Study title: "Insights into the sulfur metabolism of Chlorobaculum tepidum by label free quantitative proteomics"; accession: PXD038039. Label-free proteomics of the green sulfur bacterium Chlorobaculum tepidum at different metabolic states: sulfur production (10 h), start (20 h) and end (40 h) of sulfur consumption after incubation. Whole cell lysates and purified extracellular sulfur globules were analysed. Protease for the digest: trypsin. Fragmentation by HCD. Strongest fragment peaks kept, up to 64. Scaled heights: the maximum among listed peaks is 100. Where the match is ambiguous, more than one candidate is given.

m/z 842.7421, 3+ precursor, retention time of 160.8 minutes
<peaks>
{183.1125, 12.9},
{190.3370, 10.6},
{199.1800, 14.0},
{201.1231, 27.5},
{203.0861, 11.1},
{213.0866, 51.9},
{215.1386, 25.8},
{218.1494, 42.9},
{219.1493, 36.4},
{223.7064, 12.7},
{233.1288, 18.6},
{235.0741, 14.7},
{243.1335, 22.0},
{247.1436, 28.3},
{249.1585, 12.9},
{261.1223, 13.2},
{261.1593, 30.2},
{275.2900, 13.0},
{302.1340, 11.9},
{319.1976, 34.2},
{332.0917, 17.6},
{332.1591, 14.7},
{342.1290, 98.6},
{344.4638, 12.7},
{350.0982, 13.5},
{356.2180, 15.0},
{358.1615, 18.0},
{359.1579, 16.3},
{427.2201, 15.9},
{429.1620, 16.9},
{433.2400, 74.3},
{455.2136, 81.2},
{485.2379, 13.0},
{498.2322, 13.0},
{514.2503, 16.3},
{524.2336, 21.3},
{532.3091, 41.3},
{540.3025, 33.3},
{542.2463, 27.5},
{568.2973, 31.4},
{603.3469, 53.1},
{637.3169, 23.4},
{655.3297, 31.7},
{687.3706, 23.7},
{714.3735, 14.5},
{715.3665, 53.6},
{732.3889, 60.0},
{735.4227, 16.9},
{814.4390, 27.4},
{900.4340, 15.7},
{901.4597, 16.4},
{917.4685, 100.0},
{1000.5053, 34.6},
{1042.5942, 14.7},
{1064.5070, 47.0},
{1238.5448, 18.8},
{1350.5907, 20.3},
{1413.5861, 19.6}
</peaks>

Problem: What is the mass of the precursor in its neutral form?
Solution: Taking the proton mass 1.00728 off the m/z and then multiplying by 3 gives 2525.204 Da.

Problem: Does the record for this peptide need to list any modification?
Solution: Modified: yes (oxidation on M13 and oxidation on M14).

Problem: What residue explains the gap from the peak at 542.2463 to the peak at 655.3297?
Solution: Between the peaks lies a gap of 113.0834, matching leucine or isoleucine (L/I), for which the residue mass is 113.0841.

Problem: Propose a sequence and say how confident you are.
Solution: LSPDELLFVVDSM[Oxidation]M[Oxidation]GQEAVNTAK - 99%

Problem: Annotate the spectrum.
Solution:
183.11 b2-H2O
201.12 b2
213.09 PD internal
215.14 EL-CO internal
218.15 y2
219.15 FV-CO internal
235.07 SM[Oxidation] internal
243.13 EL internal
247.14 FV internal
261.16 LF internal
302.13 VDS internal
319.20 y3
342.13 PDE internal
356.22 ELL internal
358.16 DEL internal
429.16 SPDE internal
433.24 y4
455.21 PDEL internal
514.25 a5
524.23 b5-H2O
532.31 y5
542.25 b5
568.30 PDELL internal
603.35 y6
637.32 b6-H2O
655.33 b6
714.37 y7-H2O
715.37 y7-NH3
732.39 y7
900.43 y9-NH3
917.47 y9
1000.51 y10-CH4SO
1064.51 y10
1413.59 y13

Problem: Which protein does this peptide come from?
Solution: Signal recognition particle protein (ffh, Q8KD87), residues 211 to 233.

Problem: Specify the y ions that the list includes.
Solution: y2, y3, y4, y5, y6, y7, y9, y10 and y13.

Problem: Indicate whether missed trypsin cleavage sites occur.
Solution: Missed sites: 0.